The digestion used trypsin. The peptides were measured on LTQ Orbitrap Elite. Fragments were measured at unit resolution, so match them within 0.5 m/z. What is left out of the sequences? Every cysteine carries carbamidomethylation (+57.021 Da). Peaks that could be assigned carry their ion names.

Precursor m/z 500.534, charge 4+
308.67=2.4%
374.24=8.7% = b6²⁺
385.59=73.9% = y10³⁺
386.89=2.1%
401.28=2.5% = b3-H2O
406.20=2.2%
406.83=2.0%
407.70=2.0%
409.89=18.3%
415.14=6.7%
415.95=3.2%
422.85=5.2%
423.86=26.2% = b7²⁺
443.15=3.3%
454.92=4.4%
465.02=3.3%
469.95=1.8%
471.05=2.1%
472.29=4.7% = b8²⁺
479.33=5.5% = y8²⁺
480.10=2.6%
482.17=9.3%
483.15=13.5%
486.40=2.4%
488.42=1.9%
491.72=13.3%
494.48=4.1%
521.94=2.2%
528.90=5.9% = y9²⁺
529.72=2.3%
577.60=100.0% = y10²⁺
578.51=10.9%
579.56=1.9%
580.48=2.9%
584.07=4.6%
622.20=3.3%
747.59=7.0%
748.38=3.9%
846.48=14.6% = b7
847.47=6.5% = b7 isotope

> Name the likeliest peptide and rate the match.
YVRVNDVPVLVEPSTRR (99%)

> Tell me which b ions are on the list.
b6, b7 and b8.

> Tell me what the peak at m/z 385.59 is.
The signal at m/z 385.59 is annotated y10³⁺: the last 10 residues (PVLVEPSTRR), charge 3+.

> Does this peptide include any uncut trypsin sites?
2, on the C-terminal side of R3 and R16.

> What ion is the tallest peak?
That's y10²⁺ at m/z 577.60, in other words the last 10 residues (PVLVEPSTRR), charge 2+.